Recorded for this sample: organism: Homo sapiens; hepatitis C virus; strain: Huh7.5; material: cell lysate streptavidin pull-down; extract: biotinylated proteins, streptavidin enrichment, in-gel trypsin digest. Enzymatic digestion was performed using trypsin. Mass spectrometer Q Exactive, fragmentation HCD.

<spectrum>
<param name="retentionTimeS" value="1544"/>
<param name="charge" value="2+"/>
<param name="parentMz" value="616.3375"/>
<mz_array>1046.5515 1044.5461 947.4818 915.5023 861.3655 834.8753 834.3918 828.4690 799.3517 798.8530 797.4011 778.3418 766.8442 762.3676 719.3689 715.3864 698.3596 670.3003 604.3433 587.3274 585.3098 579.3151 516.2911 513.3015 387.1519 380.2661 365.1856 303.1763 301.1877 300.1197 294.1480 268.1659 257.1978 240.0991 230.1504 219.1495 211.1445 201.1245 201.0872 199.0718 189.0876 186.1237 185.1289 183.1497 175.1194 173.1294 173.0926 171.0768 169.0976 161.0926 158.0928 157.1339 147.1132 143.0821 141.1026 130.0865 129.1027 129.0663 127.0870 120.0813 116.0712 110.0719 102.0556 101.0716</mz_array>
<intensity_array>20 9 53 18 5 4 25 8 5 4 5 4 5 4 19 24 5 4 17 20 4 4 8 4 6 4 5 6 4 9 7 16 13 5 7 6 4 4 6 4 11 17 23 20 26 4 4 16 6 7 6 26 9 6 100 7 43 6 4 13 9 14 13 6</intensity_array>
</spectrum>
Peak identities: 175.12 -> y1 +R, 604.34 -> y5, 719.37 -> y6 +D, 834.39 -> y7 +D, 947.48 -> y8 +I, 1046.55 -> y9 +V, 513.30 -> b4, 158.09 -> y1-NH3, 268.17 -> b2-NH3, 380.27 -> b3-H2O, 257.20 -> a2
Suggested sequence: K(cam)VIDDTNITR
Match probability: 55%
Other candidates: (cam)-KVIDDTNITR, 35%
Measured neutral mass: 1230.660 Da